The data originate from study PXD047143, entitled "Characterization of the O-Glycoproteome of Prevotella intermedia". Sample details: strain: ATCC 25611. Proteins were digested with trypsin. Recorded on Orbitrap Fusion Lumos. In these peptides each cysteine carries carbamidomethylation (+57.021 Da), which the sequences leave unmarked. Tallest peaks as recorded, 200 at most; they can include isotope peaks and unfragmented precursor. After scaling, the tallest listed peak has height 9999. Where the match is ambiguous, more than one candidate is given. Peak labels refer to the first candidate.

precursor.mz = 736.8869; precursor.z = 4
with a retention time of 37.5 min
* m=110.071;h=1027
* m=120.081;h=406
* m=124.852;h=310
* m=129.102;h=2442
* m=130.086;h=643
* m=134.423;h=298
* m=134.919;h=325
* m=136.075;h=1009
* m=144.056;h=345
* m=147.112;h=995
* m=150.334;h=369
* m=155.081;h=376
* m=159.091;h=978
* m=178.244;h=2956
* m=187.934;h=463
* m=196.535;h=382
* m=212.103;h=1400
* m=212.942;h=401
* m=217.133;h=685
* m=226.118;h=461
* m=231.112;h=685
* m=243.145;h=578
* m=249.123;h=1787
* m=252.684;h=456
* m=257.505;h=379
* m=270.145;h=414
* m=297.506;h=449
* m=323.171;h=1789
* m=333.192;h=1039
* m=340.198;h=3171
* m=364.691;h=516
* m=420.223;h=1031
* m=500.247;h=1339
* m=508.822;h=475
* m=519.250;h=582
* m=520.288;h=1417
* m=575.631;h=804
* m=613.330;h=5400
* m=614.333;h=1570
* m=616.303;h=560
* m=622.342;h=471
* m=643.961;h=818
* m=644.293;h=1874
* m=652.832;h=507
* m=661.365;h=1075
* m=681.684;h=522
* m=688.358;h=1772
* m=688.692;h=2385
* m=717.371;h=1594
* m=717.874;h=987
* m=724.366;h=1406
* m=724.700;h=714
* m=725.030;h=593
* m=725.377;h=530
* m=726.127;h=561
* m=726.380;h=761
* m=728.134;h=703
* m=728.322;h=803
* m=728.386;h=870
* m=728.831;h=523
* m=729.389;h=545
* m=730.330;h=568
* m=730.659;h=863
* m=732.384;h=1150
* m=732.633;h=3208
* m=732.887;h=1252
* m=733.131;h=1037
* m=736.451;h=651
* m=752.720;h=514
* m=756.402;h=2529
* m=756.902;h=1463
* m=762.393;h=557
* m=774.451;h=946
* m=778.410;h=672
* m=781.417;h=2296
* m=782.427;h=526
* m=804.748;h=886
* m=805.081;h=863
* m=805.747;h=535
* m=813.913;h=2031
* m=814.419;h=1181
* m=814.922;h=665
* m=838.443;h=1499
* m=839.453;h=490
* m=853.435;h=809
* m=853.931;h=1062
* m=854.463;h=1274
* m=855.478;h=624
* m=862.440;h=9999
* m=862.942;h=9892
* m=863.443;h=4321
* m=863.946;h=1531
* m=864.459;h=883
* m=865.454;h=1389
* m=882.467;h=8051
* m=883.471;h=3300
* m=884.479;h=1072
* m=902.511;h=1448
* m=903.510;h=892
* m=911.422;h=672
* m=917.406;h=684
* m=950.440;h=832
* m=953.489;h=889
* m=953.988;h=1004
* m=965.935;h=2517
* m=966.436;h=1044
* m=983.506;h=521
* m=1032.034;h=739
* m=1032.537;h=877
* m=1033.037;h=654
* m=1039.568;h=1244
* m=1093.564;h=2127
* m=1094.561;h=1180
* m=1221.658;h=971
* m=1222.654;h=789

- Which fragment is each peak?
  147.112 y(1); 333.192 y(2); 420.223 y(3); 661.365 y(5); 774.451 y(6); 902.511 y(7); 1039.568 y(8); 520.288 y(8) 2+; 756.402 y(14) 2+; 813.913 y(15) 2+; 862.440 y(16) 2+; 983.506 y(18) 2+; 1032.034 y(19) 2+; 688.358 y(19) 3+; 500.247 b(4); 613.330 b(5); 781.417 b(7); 882.467 b(8); 1093.564 b(10); 1221.658 b(11); 717.371 b(13) 2+; 953.489 b(19) 2+; 681.684 b(20) 3+; 724.366 b(21) 3+; 804.748 b(23) 3+; 129.102 y(1)-H2O; 130.086 y(1)-NH3; 853.435 y(16)-H2O 2+; 853.931 y(16)-NH3 2+; 864.459 b(8)-H2O; 732.384 p-H2O 4+; 732.633 p-NH3 4+; 212.103 int PN; 243.145 int NK; 270.145 int PAT; 340.198 int PNK; 110.071 H immonium; 159.091 W immonium; 614.333 b(5) isotope; 688.692 y(19) 3+ isotope; 717.874 b(13) 2+ isotope; 724.700 b(21) 3+ isotope; 725.030 b(21) 3+ 2nd isotope; 732.887 p-NH3 4+ isotope; 756.902 y(14) 2+ isotope; 782.427 b(7) isotope; 805.081 b(23) 3+ isotope; 814.419 y(15) 2+ isotope; 814.922 y(15) 2+ 2nd isotope; 862.942 y(16) 2+ isotope; 863.443 y(16) 2+ 2nd isotope; 863.946 y(16) 2+ 3rd isotope; 883.471 b(8) isotope; 884.479 b(8) 2nd isotope; 903.510 y(7) isotope; 953.988 b(19) 2+ isotope; 1032.537 y(19) 2+ isotope; 1033.037 y(19) 2+ 2nd isotope; 1094.561 b(10) isotope; 1222.654 b(11) isotope

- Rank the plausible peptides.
  RDVEIPATPNKPN[Deamidated]GGSTGLHQIQLSWK
Match probability: 98%

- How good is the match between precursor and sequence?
  Error -0.6 ppm vs. calculated m/z 736.8873.

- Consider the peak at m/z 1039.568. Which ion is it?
  m/z 1039.568 represents y(8), namely the last 8 residues (HQIQLSWK), charge 1+.